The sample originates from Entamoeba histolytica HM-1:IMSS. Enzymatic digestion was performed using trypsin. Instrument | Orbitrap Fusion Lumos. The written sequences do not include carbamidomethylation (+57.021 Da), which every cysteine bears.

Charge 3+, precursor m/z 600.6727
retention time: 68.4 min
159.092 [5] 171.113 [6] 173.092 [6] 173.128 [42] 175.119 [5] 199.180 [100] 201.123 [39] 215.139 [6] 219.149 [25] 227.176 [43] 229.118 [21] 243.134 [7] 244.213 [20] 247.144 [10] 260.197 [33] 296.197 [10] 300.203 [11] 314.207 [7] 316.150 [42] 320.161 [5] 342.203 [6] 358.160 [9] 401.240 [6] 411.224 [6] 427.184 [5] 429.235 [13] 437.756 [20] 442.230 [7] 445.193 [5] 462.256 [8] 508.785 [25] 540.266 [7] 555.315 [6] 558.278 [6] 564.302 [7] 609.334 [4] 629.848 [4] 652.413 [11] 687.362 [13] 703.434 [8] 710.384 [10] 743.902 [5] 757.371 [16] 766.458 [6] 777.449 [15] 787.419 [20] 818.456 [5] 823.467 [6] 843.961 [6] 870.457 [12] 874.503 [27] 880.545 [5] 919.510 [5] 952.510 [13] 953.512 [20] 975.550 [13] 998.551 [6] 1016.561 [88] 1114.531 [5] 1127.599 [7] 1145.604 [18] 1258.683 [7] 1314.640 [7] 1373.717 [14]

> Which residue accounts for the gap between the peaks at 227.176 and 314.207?
Delta = 87.031; match: serine (S) (residue mass 87.032).

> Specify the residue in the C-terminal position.
K, that is, lysine.

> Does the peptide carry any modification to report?
Negative.

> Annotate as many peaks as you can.
int(LS-CO) = 173.13, a(2) = 199.18, int(LS) = 201.12, int(LE-CO) = 215.14, b(2) = 227.18, int(ID) = 229.12, int(LE) = 243.13, y(2) = 260.20, b(3)-H2O = 296.20, b(3) = 314.21, int(SID) = 316.15, int(IDL) = 342.20, int(DLE) = 358.16, int(LSID) = 429.24, int(PTDK) = 442.23, y(4) = 462.26, y(9)++ = 508.79, int(PTDKI) = 555.32, y(10)-H2O++ = 564.30, y(11)++ = 629.85, y(12)++ = 687.36, y(6) = 703.43, y(13)++ = 743.90, y(14)++ = 787.42, y(7) = 818.46, y(15)++ = 843.96, y(8) = 919.51, y(9)-H2O = 998.55, y(9) = 1016.56, y(10)-H2O = 1127.60, y(10) = 1145.60, y(11) = 1258.68, y(12) = 1373.72

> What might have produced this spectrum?
ILSIDLEPTDKISDLK (very strong)
Likely co-fragmented peptide: FVELTTSVFR/2 at m/z 599.83, with y(1) = 175.12, b(2) = 247.14, y(5) = 609.33, y(6) = 710.38, y(7) = 823.47, y(8) = 952.51